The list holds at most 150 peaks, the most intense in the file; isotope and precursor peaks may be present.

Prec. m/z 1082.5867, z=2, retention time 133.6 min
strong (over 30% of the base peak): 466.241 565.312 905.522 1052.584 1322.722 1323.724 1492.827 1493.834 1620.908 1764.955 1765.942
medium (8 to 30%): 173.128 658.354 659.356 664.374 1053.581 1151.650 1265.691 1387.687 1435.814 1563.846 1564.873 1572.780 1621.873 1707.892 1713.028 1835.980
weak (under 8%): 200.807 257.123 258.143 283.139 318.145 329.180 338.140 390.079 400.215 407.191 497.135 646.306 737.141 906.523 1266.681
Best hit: TVGAAGSGAGIGNVFGALVVGYAR [fairly confident, 90%]
Monoisotopic mass: 2163.1437 Da; Mass error: +7.0 ppm; Cleavages seen: 17 of 23; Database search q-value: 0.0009; From protein: ATPase protein 9 (MEDL_25008, A0A8S3RS49); Location: 125-148; Protein's organism: Mytilus edulis; Termini: one end was not made by the enzyme; Order not shown by the fragments: T1-G3, G16-A17, G21-R24
Annotation:
m/z 466.241: y4
m/z 565.312: y5 +V
m/z 664.374: y6 +V
m/z 905.522: y9 +GAL
m/z 1052.584: y10 +F
m/z 1151.650: y11 +V
m/z 1265.691: y12 +N
m/z 1322.722: y13 +G
m/z 1435.814: y14 +I
m/z 1492.827: y15 +G
m/z 1563.846: y16 +A
m/z 1620.908: y17 +G
m/z 1707.892: y18 +S
m/z 1764.955: y19 +G
m/z 1835.980: y20 +A
m/z 258.143: b3 +TVG
m/z 329.180: b4 +A
m/z 400.215: b5 +A
m/z 1387.687: b17
m/z 173.128: a2
m/z 257.123: GAAG internal
m/z 906.523: y9 isotope
m/z 1053.581: y10 isotope
m/z 1323.724: y13 isotope
m/z 1493.834: y15 isotope

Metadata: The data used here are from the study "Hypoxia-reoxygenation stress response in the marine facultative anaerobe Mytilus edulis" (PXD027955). Sample from Mytilus edulis. Sample conditions: material: digestive gland mitochondria; extract: phosphoprotein enrichment; treatment: hypoxia-reoxygenation (10 min anoxia, 15 min reoxygenation). The protease used was trypsin. Data were collected on Q Exactive.